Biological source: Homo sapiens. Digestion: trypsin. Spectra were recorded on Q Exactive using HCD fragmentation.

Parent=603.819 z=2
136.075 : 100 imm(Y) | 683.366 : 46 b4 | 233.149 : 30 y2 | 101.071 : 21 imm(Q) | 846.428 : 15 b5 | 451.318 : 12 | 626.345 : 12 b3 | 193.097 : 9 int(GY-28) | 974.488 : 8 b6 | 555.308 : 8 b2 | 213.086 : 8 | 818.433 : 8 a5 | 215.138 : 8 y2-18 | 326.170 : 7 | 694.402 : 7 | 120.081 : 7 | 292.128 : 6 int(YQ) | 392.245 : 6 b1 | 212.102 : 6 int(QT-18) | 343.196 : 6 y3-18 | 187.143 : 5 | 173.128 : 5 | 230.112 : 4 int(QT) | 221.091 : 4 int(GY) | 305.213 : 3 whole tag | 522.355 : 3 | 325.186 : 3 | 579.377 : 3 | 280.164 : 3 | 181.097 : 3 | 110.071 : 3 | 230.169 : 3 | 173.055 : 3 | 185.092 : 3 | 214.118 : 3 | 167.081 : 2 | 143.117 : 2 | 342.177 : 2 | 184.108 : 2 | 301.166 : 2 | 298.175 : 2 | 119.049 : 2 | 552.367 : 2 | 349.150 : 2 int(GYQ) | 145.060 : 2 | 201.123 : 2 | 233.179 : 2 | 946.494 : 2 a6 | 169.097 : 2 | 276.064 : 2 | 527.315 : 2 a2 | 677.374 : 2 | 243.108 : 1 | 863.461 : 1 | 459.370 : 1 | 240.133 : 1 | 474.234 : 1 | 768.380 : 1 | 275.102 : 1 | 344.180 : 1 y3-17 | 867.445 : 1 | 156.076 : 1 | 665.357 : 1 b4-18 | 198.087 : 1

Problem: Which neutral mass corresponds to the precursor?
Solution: Neutral mass: 1205.623 Da; formula: (m/z − 1.00728) × 2.

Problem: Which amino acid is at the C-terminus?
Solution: L/I = leucine or isoleucine.

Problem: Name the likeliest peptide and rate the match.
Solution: (+304.21)-SYAGYQTL
How sure: very strong, 99%

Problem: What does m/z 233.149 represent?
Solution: Assignment for m/z 233.149: y2, i.e. the last 2 residues (TL), charge 1+.

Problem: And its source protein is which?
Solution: Isoform LAMP-2B of Lysosome-associated membrane glycoprotein 2 (LAMP2, P13473-2), residues 403 to 410.

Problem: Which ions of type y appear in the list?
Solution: y2.

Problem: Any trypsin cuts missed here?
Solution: Missed sites: 0.